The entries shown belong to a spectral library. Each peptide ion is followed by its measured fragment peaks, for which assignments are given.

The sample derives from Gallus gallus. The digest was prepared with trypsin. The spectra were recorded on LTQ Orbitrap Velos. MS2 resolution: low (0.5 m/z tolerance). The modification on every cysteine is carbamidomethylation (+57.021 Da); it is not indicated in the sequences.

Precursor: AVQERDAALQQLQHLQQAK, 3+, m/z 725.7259
218.2 227 y2 | 223.1 93 | 233.2 79 | 235.2 81 | 239.2 372 | 240.2 287 |
241.2 89 | 242.3 292 | 249.2 260 | 251.3 238 | 258.3 196 | 259.3 219 |
311.3 152 | 328.4 233 | 329.3 219 | 330.3 200 | 344.4 167 | 346.2 236 y3 |
353.3 176 | 361.3 164 | 370.4 198 | 387.3 162 | 412.3 159 | 421.2 135 |
456.4 378 y4-H2O | 457.4 233 | 458.4 203 | 474.4 660 y4 | 475.3 299 | 496.4 184 |
507.3 323 | 508.4 241 | 524.3 169 | 561.3 210 | 575.4 207 | 576.7 167 |
587.4 854 y5 | 588.5 404 y5 13C | 603.0 357 | 610.1 175 | 614.0 196 | 669.2 289 |
679.2 199 | 684.9 183 | 689.7 271 | 695.7 270 | 699.5 240 b6 | 700.4 186 |
748.5 219 | 758.5 134 | 779.3 197 | 784.5 183 | 787.6 205 | 795.6 214 |
835.6 859 | 836.6 253 | 841.6 762 b8 | 842.6 683 | 844.2 488 | 850.2 282 |
852.5 545 y7 | 853.6 393 | 907.6 240 | 909.8 194 | 912.7 194 | 926.7 249 |
947.7 229 | 954.5 1000 b9 | 955.7 491 b9 13C | 965.7 427 y8 | 973.9 225 | 986.1 286 |
994.6 188 | 1015.0 246 | 1034.6 155 | 1041.4 151 | 1066.6 169 | 1077.7 188 |
1082.7 747 b10 | 1083.7 150 b10 13C | 1093.7 225 y9 | 1094.9 147 y9 13C | 1174.7 99 | 1194.6 88 |
1203.9 99 | 1205.1 90 | 1210.7 143 b11 | 1215.9 123 | 1221.8 346 y10 | 1259.7 149 |
1294.7 91 | 1304.7 82 | 1323.9 225 b12 | 1324.7 188 | 1338.5 84 | 1362.7 90 |
1452.0 229 b13 | 1452.9 116 b13 13C | 1498.8 94 | 1592.9 96
P(correct): 0.99

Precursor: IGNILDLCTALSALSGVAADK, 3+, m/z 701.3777
212.2 15 | 227.3 18 | 229.2 13 | 233.2 11 | 235.2 11 | 243.3 22 |
244.3 14 | 245.3 15 | 246.3 15 | 247.4 13 | 249.3 16 | 258.3 21 |
262.3 35 y2 | 263.3 16 | 286.3 18 | 313.6 19 | 323.4 23 | 333.3 56 y3 |
370.6 26 | 387.5 34 | 390.4 29 | 398.5 36 b4 | 404.4 80 y4 | 405.7 58 |
476.7 42 | 481.9 70 | 494.5 56 b5-NH3 | 503.4 82 y5 | 511.4 80 b5 | 515.4 58 |
527.5 81 b10-H2O^2+ | 536.5 67 b10^2+ | 560.4 470 y6 | 561.4 142 y6 13C | 571.4 111 | 593.1 121 b11^2+ |
627.6 243 b12-H2O^2+ | 636.7 149 b12^2+ | 647.5 467 y7 | 654.4 147 | 663.3 604 b13-H2O^2+ | 664.2 181 |
666.6 158 | 672.3 233 b13^2+ | 728.8 415 b14^2+ | 739.5 194 b7 | 760.5 345 y8 | 768.3 765 |
772.0 533 b15^2+ | 772.7 647 | 794.2 540 | 795.2 310 | 806.0 1000 | 838.9 252 |
850.3 320 b17^2+ | 851.7 690 | 854.9 281 | 880.3 217 | 885.4 202 b18^2+ | 886.2 247 |
893.0 200 | 918.6 128 y10 | 921.6 151 | 930.7 112 | 977.3 87 | 978.3 82 |
981.2 115 | 987.6 88 | 994.3 74 | 1038.4 38 | 1053.8 35 | 1057.1 49 |
1071.7 120 b10 | 1072.6 34 b10 13C | 1109.7 25 | 1120.2 17 | 1152.3 18 | 1166.9 17 |
1172.8 35 | 1184.8 49 b11 | 1185.8 53 y13-H2O | 1203.5 21 | 1217.6 27 | 1225.8 15 |
1253.8 21 b12-H2O | 1254.8 18 b12-H2O 13C | 1271.7 13 | 1296.5 10 | 1324.8 15 | 1325.7 12 |
1342.8 41 b13 | 1343.7 36 b13 13C | 1380.1 13
P(correct): 0.99

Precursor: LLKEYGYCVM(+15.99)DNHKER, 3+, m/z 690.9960
199.2 16 | 223.2 12 | 224.2 11 | 240.2 15 | 280.3 14 | 303.4 15 |
304.2 22 y2 | 310.3 12 | 324.7 13 | 342.4 38 y5^2+ | 355.4 21 b3 | 375.4 39 |
376.4 15 | 381.4 20 | 406.5 25 | 413.2 18 | 420.9 23 | 432.3 48 y3 |
433.3 33 | 466.3 25 b4-H2O | 472.2 42 | 476.4 48 | 484.4 91 b4 | 485.5 34 b4 13C |
569.5 91 y4 | 570.5 103 | 591.0 120 | 594.4 180 | 610.1 222 | 615.9 1000 y14^3+ |
653.5 166 y15^3+ | 657.3 126 | 660.4 114 | 662.1 147 | 664.2 214 | 665.1 120 |
713.1 164 y11^2+ | 736.6 124 | 753.3 119 | 755.3 121 | 762.6 167 | 764.3 289 |
794.6 391 y12^2+ | 795.6 205 | 818.1 191 | 827.4 235 | 850.1 253 y13-H2O^2+ | 850.9 83 |
859.1 525 y13^2+ | 860.2 209 | 891.1 247 | 915.3 96 | 916.0 54 | 923.2 406 y14^2+ |
924.1 260 | 942.8 50 | 949.8 67 | 951.6 67 | 1005.5 17 | 1026.2 16 |
1027.5 15 | 1044.6 16 | 1047.6 22 | 1049.5 15 | 1106.5 12 | 1112.7 15 |
1122.6 18 | 1123.8 16 | 1128.5 16 | 1139.7 27 | 1140.6 13 | 1163.6 13 |
1168.4 11 | 1234.7 11 | 1350.6 14
P(correct): 0.99

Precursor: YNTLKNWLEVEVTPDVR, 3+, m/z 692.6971
199.2 68 | 201.3 133 | 211.1 87 | 215.2 60 | 217.2 108 | 219.2 67 |
223.3 88 | 224.2 117 | 225.2 209 | 226.2 135 | 227.2 107 | 228.1 68 |
229.2 148 | 230.4 80 | 231.2 51 | 233.1 193 | 238.4 76 | 239.2 52 |
242.2 304 | 243.3 181 | 244.3 106 | 245.3 140 | 246.3 71 | 247.2 114 |
248.1 96 | 249.2 82 | 270.3 146 | 274.3 603 y2 | 285.3 154 | 312.3 93 |
338.2 86 | 358.5 78 | 369.3 74 | 379.3 80 b3 | 381.4 94 | 395.4 91 |
408.4 78 y7^2+ | 430.4 284 | 432.6 74 | 469.5 103 | 472.4 90 | 484.4 106 |
486.3 802 y4 | 487.3 81 y4 13C | 503.4 79 | 518.6 88 | 555.5 88 | 557.5 103 |
570.3 77 | 573.5 88 | 587.5 1000 y5 | 588.4 328 y5 13C | 590.5 227 | 621.5 106 |
628.5 101 | 656.5 106 | 664.4 145 | 668.5 146 y6-H2O | 711.5 105 | 718.6 146 |
725.5 83 | 728.4 76 | 730.7 119 | 734.5 71 b6 | 746.3 74 | 749.6 126 |
785.7 72 | 796.1 190 b13^2+ | 806.5 65 | 815.5 303 y7 | 816.6 234 | 817.2 73 |
844.6 89 b14^2+ | 862.6 103 | 871.3 87 | 878.8 86 | 881.5 86 | 893.7 95 |
904.6 95 | 913.0 79 | 914.6 97 y8 | 929.8 109 | 966.3 89 | 969.5 171 |
984.6 59 | 985.6 82 | 991.5 59 | 996.6 67 | 1032.7 91 | 1033.8 63 |
1043.5 193 y9 | 1082.7 137 | 1099.6 77 | 1133.7 103 | 1134.4 60 | 1145.3 82 |
1162.9 101 | 1163.7 161 | 1262.9 53 | 1308.8 54
P(correct): 0.99

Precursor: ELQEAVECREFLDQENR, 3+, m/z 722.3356
219.2 14 | 225.2 20 | 226.3 18 | 240.2 28 | 241.2 11 | 242.3 15 |
243.4 21 b2 | 247.3 14 | 256.3 23 | 257.3 22 | 258.3 47 | 269.4 27 |
327.4 43 | 328.4 42 | 329.3 49 | 330.3 35 | 353.5 145 | 355.4 67 |
356.5 38 | 365.5 36 | 389.3 36 | 460.5 44 | 475.5 54 | 477.6 43 |
482.4 155 b4-H2O | 543.4 104 | 544.5 207 | 546.2 141 y4 | 553.3 331 b5-H2O | 556.4 166 |
599.8 294 | 603.6 128 y9^2+ | 608.5 266 | 609.6 106 | 635.9 266 | 641.9 180 y15^3+ |
652.4 178 b6-H2O | 661.4 235 y5 | 684.5 173 | 687.6 172 | 694.3 150 | 695.4 155 |
696.1 247 | 739.6 190 | 746.5 134 | 748.7 1000 y11^2+ | 774.4 280 y6 | 797.9 506 y12^2+ |
798.6 379 | 800.8 161 | 816.7 169 | 833.7 729 y13^2+ | 848.3 218 | 849.1 161 |
871.6 188 | 872.3 278 | 895.6 155 | 898.1 636 y14^2+ | 899.1 109 | 908.6 101 |
915.9 148 | 962.1 410 y15^2+ | 963.2 147 | 968.6 83 | 969.6 77 | 971.6 123 |
1028.5 87 | 1055.5 91 | 1072.7 86 | 1078.6 75 | 1085.6 160 | 1086.6 192 |
1087.7 423 | 1088.7 187 | 1096.4 77 | 1166.7 19 | 1183.9 19 | 1198.7 52 |
1200.7 31 | 1211.8 31 | 1226.5 80 b10-H2O | 1227.6 36 b10-H2O 13C | 1243.7 23 | 1244.6 17 |
1260.6 14 | 1275.3 12 | 1284.6 11 | 1289.6 17 | 1296.7 11 | 1373.7 28 b11-H2O |
1374.9 21
P(correct): 0.99